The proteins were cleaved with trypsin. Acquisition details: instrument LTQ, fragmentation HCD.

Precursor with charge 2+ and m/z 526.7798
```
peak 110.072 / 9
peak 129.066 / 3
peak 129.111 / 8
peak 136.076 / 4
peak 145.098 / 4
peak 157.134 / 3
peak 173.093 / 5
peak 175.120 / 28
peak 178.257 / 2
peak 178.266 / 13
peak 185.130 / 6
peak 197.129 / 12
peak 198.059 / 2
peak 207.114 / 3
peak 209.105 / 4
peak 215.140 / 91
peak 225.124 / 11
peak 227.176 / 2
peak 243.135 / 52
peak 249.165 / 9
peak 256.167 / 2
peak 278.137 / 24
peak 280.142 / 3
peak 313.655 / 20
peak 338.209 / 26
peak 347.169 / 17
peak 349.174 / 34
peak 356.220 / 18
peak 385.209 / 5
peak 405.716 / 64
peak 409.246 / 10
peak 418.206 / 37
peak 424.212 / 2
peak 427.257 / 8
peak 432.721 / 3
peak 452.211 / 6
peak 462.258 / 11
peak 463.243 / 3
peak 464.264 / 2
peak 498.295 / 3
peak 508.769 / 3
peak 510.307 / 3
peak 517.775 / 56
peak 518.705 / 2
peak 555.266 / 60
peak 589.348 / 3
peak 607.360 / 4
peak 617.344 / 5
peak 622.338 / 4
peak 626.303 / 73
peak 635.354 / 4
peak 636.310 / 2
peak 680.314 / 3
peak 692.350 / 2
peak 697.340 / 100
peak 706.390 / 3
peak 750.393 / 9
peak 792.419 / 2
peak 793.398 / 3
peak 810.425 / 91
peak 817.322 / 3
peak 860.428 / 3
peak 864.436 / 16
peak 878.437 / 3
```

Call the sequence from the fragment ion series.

With m/z 526.7798 and charge 2+, the precursor has a neutral mass of 1051.545 Da.

y ladder, read from the C-terminal end, beginning with water plus a proton (19.018):
y1 175.120: +156.102 = R
y3 347.169: +172.049 = a gap, perhaps D + G
y4 418.206: +71.037 = A
y5 555.266: +137.060 = H
y6 626.303: +71.037 = A
y7 697.340: +71.037 = A
y8 810.425: +113.085 = L/I
Last y -> MH+ (whole peptide): 242.13 = a gap, perhaps E + L/I, or K + N

b series, reading in from the N-terminus, initial value a proton (1.007):
b2 243.135: +242.128 = a gap, perhaps E + L/I, or K + N
b3 356.220: +113.085 = L/I
b4 427.257: +71.037 = A
b5 498.295: +71.038 = A
b6 635.354: +137.059 = H
b7 706.390: +71.036 = A
b9 878.437: +172.047 = a gap, perhaps D + G
Interval from the last b ion to the full peptide (MH+ less H2O): 156.10 = R

Sequence with mass gaps: <gap 242.128>LAAHA<gap 172.047>R. Read L as L or I.

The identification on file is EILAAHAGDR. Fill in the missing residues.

- EI: calculated 242.127, observed 242.128
- GD: calculated 172.048, observed 172.047
The peptide's calculated mass is 1051.541 Da.

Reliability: 99%
Identified fragments: 175.120: y1 | 347.169: y3 | 418.206: y4 | 555.266: y5 | 278.137: y5^2+ | 626.303: y6 | 313.655: y6^2+ | 697.340: y7 | 349.174: y7^2+ | 810.425: y8 | 405.716: y8^2+ | 462.258: y9^2+ | 243.135: b2 | 356.220: b3 | 427.257: b4 | 498.295: b5 | 635.354: b6 | 706.390: b7 | 878.437: b9 | 680.314: y7-17 | 792.419: y8-18 | 793.398: y8-17 | 225.124: b2-18 | 338.209: b3-18 | 409.246: b4-18 | 617.344: b6-18 | 860.428: b9-18 | 215.140: a2 | 607.360: a6 | 517.775: precursor-18^2+ | 129.066: AG internal | 157.134: LA-28 internal | 185.130: LA internal | 209.105: AH internal | 227.176: IL internal | 256.167: LAA internal | 280.142: AAH internal | 110.072: Imm-H